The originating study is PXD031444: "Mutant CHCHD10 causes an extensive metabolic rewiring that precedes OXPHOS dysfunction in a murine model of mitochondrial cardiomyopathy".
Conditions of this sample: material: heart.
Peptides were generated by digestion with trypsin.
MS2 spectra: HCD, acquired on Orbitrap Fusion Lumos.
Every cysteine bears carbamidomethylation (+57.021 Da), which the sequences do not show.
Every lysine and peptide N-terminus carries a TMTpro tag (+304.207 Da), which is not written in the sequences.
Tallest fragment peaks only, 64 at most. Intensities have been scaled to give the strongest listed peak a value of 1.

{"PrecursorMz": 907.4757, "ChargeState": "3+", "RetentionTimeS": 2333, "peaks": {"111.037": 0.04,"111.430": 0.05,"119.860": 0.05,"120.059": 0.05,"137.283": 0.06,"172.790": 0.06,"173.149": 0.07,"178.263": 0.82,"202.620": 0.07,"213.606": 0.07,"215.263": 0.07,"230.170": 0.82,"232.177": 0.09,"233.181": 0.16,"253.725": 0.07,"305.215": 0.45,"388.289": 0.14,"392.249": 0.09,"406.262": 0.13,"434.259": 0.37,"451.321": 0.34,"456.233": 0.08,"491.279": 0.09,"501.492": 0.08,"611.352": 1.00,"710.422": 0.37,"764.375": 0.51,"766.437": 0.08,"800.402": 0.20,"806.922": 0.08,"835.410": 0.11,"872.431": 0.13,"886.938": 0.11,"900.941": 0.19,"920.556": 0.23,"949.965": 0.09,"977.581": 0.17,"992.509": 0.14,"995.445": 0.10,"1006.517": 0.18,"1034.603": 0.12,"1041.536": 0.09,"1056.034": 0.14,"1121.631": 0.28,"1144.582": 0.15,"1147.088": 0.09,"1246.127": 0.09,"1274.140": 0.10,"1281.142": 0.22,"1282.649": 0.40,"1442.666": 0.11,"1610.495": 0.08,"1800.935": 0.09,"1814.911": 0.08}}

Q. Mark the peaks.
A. 451.321 is y1+, 611.352 is y2+, 710.422 is y3+, 920.556 is y5+, 977.581 is y6+, 1034.603 is y7+, 1121.631 is y8+, 434.259 is b1+, 491.279 is b2+, 764.375 is b5+, 835.410 is b6+, 995.445 is b7+, 800.402 is b10++, 872.431 is b12++, 900.941 is b13++, 406.262 is a1+, 305.215 is tag ion

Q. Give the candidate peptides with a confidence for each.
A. {"EGGTDACKGDSGGPLVCK": "almost certain, 99%"}